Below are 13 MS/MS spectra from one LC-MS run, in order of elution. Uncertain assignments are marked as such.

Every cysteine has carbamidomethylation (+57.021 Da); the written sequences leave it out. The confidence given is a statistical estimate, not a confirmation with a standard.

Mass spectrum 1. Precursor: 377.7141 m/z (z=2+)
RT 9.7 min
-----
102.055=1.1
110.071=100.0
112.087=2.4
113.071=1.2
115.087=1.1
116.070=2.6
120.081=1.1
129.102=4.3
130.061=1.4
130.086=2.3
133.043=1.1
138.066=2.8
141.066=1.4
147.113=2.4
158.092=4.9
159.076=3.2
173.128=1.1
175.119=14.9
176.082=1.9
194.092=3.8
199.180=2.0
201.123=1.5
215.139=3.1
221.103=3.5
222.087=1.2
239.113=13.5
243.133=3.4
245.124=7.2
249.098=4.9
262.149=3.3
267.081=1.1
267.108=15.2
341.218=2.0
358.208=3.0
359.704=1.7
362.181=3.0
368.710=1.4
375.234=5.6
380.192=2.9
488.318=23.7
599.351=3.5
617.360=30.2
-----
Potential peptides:
1. HTAGAGLK (prob. 0.85)
Formula: C32H55N11O10; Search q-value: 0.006
Fragment assignments:
110.071 → imm H
617.360 → y_7
239.113 → b_2
129.102 → y_1-18
221.103 → b_2-18
599.351 → y_7-18
147.113 → y_1
130.086 → y_1-17
368.710 → prec-18(2+)

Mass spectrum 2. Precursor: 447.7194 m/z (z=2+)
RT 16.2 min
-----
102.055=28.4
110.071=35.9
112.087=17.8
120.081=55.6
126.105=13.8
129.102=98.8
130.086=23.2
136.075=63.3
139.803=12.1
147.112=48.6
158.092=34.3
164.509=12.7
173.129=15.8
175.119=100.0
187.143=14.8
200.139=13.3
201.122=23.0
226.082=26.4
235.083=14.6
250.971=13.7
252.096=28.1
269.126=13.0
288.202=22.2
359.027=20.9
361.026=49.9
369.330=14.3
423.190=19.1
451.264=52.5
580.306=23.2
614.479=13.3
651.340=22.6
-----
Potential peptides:
1. ENAEYLR (prob. 0.98)
Formula: C38H59N11O14; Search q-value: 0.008
Fragment assignments:
175.119 → y_1
136.075 → imm Y
451.264 → y_3
158.092 → y_1-17
102.055 → a_1
226.082 → b_2-18
580.306 → y_4
651.340 → y_5
288.202 → y_2
112.087 → imm R-17

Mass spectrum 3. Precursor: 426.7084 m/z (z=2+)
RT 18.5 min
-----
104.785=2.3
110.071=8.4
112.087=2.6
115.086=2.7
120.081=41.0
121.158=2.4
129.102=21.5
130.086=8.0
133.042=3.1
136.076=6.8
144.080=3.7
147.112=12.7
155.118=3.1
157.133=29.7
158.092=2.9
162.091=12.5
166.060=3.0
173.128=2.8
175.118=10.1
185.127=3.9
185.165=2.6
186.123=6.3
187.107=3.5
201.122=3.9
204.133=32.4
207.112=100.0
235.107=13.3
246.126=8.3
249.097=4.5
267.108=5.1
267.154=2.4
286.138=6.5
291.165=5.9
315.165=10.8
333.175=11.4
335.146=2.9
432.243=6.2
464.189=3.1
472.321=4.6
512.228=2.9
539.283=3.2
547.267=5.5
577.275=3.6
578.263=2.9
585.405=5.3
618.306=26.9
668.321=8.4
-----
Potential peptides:
1. SFADVEGK (prob. 0.99)
Formula: C37H57N9O14; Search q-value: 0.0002
Fragment assignments:
207.112 → a_2
120.081 → imm F
204.133 → y_2
618.306 → y_6
129.102 → y_1-18
235.107 → b_2
147.112 → y_1
333.175 → y_3
315.165 → y_3-18
130.086 → y_1-17
286.138 → int. ADV
186.123 → y_2-18
432.243 → y_4
547.267 → y_5
187.107 → y_2-17

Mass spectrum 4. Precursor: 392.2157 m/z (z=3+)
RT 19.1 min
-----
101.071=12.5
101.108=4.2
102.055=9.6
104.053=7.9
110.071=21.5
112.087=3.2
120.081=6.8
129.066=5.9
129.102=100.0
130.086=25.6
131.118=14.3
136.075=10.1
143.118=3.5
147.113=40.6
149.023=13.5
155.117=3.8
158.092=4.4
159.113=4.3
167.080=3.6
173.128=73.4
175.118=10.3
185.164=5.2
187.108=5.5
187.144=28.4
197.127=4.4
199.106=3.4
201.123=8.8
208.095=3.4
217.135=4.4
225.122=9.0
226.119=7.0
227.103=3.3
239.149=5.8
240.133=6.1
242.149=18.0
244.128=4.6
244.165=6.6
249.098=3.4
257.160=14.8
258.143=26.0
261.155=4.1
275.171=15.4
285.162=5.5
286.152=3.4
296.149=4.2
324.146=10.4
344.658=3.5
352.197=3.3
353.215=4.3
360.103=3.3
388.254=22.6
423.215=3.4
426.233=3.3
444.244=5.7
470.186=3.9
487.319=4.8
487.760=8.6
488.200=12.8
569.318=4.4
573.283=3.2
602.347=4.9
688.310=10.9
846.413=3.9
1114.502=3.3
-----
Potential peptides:
1. SLKDEDVLQK (prob. 0.99)
Formula: C50H87N13O19; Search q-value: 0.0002
Fragment assignments:
129.102 → y_1-18
173.128 → a_2
147.113 → y_1
258.143 → y_2-17
130.086 → y_1-17
388.254 → y_3
275.171 → y_2
257.160 → y_2-18
488.200 → int. KDED
101.071 → imm Q
688.310 → b_6
102.055 → imm E
201.123 → b_2
487.760 → y_8(2+)
244.165 → y_4(2+)
444.244 → b_4
602.347 → y_5
487.319 → y_4
101.108 → imm K
846.413 → y_7
344.658 → b_6(2+)
360.103 → int. DED
426.233 → b_4-18
573.283 → b_5

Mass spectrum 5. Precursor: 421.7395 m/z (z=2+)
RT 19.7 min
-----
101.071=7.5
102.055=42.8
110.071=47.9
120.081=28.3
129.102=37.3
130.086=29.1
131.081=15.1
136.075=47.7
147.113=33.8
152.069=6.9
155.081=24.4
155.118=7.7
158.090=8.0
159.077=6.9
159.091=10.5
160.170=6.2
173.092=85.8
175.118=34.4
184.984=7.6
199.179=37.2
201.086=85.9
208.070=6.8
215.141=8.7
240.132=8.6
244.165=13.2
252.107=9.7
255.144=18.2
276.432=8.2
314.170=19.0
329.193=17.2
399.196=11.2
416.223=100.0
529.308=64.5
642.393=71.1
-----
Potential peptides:
1. AELISGPR (prob. 0.99)
Formula: C36H63N11O12; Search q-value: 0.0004
Fragment assignments:
416.223 → y_4
201.086 → b_2
173.092 → a_2
642.393 → y_6
529.308 → y_5
102.055 → imm E
175.118 → y_1
155.081 → int. GP
314.170 → b_3
255.144 → y_2-17
329.193 → y_3
399.196 → y_4-17
158.090 → y_1-17

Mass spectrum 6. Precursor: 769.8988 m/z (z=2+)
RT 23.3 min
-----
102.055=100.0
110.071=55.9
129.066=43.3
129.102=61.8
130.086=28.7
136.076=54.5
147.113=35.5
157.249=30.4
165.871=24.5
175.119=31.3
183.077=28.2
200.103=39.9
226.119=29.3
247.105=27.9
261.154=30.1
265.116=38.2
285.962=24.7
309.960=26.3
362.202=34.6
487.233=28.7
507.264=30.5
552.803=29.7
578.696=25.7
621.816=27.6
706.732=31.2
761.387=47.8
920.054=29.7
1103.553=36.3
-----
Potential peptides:
1. QAVHCIHAIFTNK (prob. 0.90)
Formula: C68H107N21O18S; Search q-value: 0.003
Fragment assignments:
129.102 → y_1-18
110.071 → imm H
761.387 → prec-17(2+)
200.103 → b_2
1103.553 → y_9
147.113 → y_1
362.202 → y_3
261.154 → y_2
130.086 → y_1-17
183.077 → b_2-17

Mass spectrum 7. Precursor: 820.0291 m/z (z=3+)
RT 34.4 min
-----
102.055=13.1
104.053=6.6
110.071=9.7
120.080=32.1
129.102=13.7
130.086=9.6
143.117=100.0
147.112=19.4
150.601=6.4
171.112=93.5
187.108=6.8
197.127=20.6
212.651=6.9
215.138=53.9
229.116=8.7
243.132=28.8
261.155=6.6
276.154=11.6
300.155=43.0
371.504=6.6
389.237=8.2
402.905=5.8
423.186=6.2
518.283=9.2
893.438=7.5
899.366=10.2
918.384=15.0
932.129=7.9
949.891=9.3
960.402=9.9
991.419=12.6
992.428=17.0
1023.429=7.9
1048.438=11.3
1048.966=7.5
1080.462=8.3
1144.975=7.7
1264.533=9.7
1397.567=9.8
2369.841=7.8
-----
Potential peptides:
1. AVEIFTTCAHM(+15.99)ICNM(+15.99)EELEK (prob. 0.90)
Formula: C102H164N26O36S4; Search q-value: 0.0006
Fragment assignments:
143.117 → a_2
171.112 → b_2
215.138 → int. EI-28
300.155 → b_3
120.080 → imm F
243.132 → int. EI
147.112 → y_1
129.102 → y_1-18
102.055 → imm E
991.419 → y_16-64(2+)
276.154 → y_2
899.366 → y_14(2+)
110.071 → imm H
130.086 → y_1-17
949.891 → y_15(2+)
518.283 → y_4
229.116 → int. VE
389.237 → y_3
1023.429 → y_16(2+)
104.053 → imm M

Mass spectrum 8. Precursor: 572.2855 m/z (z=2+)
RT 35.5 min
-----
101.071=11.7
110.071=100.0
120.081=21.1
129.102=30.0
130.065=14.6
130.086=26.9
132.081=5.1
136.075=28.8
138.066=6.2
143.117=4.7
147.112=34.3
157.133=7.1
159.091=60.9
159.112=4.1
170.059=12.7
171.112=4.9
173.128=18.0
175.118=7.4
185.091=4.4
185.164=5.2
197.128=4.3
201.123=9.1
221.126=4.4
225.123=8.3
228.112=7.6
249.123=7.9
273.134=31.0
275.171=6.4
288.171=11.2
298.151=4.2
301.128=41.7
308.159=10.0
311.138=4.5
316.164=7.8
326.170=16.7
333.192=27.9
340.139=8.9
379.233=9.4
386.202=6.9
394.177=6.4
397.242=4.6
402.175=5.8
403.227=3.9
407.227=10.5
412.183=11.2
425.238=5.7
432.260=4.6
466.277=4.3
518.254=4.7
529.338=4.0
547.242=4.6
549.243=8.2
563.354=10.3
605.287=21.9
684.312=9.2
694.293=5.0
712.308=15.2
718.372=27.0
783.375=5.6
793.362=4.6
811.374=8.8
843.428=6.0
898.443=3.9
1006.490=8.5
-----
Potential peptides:
1. HYTFYVWK (prob. 0.99)
Formula: C59H74N12O12; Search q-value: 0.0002
Fragment assignments:
110.071 → imm H
159.091 → imm W
301.128 → b_2
147.112 → y_1
273.134 → a_2
129.102 → y_1-18
136.075 → imm Y
333.192 → y_2
130.086 → y_1-17
120.081 → imm F
712.308 → b_5
412.183 → int. YTF
684.312 → a_5
811.374 → b_6
1006.490 → y_7
549.243 → b_4
249.123 → int. TF
316.164 → y_2-17
394.177 → int. YTF-18
843.428 → y_6
402.175 → b_3
783.375 → a_6
694.293 → b_5-18
432.260 → y_3
793.362 → b_6-18
311.138 → int. FY
221.126 → int. TF-28

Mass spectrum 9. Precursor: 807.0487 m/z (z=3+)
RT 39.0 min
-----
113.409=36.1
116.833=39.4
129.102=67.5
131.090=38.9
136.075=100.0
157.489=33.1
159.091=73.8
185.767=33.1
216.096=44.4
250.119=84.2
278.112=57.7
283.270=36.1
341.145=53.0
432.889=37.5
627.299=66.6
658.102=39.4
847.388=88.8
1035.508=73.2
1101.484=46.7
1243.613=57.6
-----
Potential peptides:
1. (-17.03)-QASASQAVGETYHASGAELAGFQR (prob. 0.60)
Fragment assignments:
136.075 → imm Y
847.388 → y_16(2+)
1035.508 → y_10
1243.613 → y_12
341.145 → b_4
216.096 → int. ASG

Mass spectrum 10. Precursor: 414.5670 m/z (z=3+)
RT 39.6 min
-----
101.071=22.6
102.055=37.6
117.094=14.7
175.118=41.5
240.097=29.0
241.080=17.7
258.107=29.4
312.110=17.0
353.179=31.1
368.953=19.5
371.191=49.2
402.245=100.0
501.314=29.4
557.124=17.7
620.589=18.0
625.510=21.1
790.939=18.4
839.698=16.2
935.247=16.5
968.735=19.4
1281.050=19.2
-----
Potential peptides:
1. QEILEQVLNR (prob. 0.99)
Formula: C53H92N16O18; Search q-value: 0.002
Fragment assignments:
402.245 → y_3
371.191 → b_3
175.118 → y_1
102.055 → imm E
353.179 → b_3-18
258.107 → b_2
501.314 → y_4
240.097 → b_2-18
101.071 → a_1
241.080 → b_2-17

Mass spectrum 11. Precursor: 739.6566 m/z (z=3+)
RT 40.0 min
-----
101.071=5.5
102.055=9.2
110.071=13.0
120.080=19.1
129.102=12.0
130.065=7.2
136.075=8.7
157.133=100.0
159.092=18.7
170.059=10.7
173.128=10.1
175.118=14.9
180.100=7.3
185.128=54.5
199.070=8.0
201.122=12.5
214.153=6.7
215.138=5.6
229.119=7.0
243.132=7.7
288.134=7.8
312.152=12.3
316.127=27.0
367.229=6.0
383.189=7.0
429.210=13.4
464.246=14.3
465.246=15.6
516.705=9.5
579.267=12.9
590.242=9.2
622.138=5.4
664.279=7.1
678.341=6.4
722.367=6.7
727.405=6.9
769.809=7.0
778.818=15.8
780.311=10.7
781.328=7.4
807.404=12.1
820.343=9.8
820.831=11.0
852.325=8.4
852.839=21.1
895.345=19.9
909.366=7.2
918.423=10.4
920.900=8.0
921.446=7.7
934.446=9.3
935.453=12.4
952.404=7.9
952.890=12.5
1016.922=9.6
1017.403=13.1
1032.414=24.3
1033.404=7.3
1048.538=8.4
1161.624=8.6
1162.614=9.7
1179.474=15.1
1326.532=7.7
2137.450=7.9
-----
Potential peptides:
1. ALESLM(+15.99)TEFFHDCTTNER (prob. 0.90)
Formula: C93H141N25O34S2; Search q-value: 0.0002
Fragment assignments:
157.133 → a_2
185.128 → b_2
1032.414 → y_8
895.345 → y_7
120.080 → imm F
778.818 → y_12(2+)
1179.474 → y_9
175.118 → y_1
110.071 → imm H
201.122 → int. SL
780.311 → y_6
173.128 → int. SL-28
820.343 → y_13-64(2+)
1016.922 → y_16(2+)
516.705 → y_8(2+)
102.055 → imm E
590.242 → y_9(2+)
852.325 → y_13(2+)
952.404 → y_15(2+)
243.132 → int. LE
1326.532 → y_10
769.809 → y_12-18(2+)
383.189 → b_4-18
215.138 → int. LE-28
Likely interfering peptide: WELLQQVDTSTR/2 at m/z 738.38, with b_2 316.127, b_3 429.210, y_4 464.246, y_5 579.267, y_6 678.341, y_8 934.446

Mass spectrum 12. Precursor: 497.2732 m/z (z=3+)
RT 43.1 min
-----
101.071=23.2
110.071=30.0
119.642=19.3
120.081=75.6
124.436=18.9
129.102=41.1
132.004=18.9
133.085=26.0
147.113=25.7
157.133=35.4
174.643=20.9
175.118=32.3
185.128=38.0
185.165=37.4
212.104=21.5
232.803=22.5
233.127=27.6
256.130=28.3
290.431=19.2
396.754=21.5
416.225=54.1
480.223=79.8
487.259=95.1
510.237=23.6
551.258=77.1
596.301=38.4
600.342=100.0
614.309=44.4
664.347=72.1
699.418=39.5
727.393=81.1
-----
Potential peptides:
1. TPSASGLLVLASAM(+15.99)R (prob. 0.90)
Formula: C63H112N18O21S; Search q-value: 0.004
Fragment assignments:
600.342 → y_6-64
487.259 → y_5-64
727.393 → b_8
480.223 → y_4
551.258 → y_5
664.347 → y_6
416.225 → y_4-64
614.309 → b_7
596.301 → b_7-18
175.118 → y_1
256.130 → int. PSA

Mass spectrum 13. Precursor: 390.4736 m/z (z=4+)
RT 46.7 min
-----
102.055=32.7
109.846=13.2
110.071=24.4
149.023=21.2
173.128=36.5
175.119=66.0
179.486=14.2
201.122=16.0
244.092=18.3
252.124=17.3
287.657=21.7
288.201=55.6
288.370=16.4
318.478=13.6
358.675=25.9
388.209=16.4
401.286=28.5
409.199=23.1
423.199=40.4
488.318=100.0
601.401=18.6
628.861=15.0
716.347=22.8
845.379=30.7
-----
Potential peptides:
1. IHHDVNELLSLLR (prob. 0.99)
Formula: C69H115N21O20; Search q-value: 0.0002
Fragment assignments:
488.318 → y_4
175.119 → y_1
288.201 → y_2
423.199 → b_7(2+)
173.128 → int. LS-28
102.055 → imm E
845.379 → b_7
401.286 → y_3
358.675 → b_6(2+)
110.071 → imm H
716.347 → b_6
601.401 → y_5
244.092 → int. NE
252.124 → b_4(2+)
388.209 → b_3
201.122 → int. LS

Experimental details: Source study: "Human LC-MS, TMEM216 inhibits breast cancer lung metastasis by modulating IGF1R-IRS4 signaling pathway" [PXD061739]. Sample from Homo sapiens. The study examines how TMEM216 restrains breast cancer lung metastasis through IGF1R-IRS4 signaling. To find TMEM216-associated proteins, Flag-tagged TMEM216 was expressed in 293FT cells, affinity-purified, and the eluate was resolved by SDS-PAGE and analyzed by mass spectrometry. Only a single run is deposited. Anti-Flag affinity purification from Flag-TMEM216 293FT cell extracts, SDS-PAGE with Coomassie staining, band excision, trypsin digestion, nanoLC-MS/MS on Q Exactive, MASCOT search. Experimental condition: strain: 293FT; material: cells; genotype: Flag-TMEM216 expression; treatment: Flag pull-down, bait TMEM216; extract: anti-Flag affinity eluate, SDS-PAGE gel band. Digestion of the proteins employed trypsin. Fragment spectra were generated by HCD and measured on Q Exactive.